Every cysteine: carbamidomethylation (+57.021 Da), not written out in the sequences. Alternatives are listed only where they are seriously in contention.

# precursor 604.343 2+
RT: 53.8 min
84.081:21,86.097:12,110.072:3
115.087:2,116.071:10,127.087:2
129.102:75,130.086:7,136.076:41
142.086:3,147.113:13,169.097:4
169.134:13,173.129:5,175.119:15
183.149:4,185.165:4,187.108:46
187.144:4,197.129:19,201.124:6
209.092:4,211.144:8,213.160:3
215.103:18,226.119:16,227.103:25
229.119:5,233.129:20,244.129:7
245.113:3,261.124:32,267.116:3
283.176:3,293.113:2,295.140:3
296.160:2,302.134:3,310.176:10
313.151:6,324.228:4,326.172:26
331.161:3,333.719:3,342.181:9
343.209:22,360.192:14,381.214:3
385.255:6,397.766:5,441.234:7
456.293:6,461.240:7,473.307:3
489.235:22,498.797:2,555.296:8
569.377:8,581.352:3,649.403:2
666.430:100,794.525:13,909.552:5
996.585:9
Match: IVIADDHAVVR, 50%
Ion assignments:
175.12	y(1) +R
581.35	y(5)
213.16	b(2) +IV
185.17	a(2)
86.10	immonium L/I
110.07	immonium H

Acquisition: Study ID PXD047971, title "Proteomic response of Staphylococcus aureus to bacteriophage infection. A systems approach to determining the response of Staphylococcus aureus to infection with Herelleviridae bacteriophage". In terms of species, the sample is from Staphylococcus aureus. Sample details: strain: SA191REV (sequence type 239); material: cells; medium: LB. The proteins underwent trypsin digestion. Instrument = Q Exactive HF.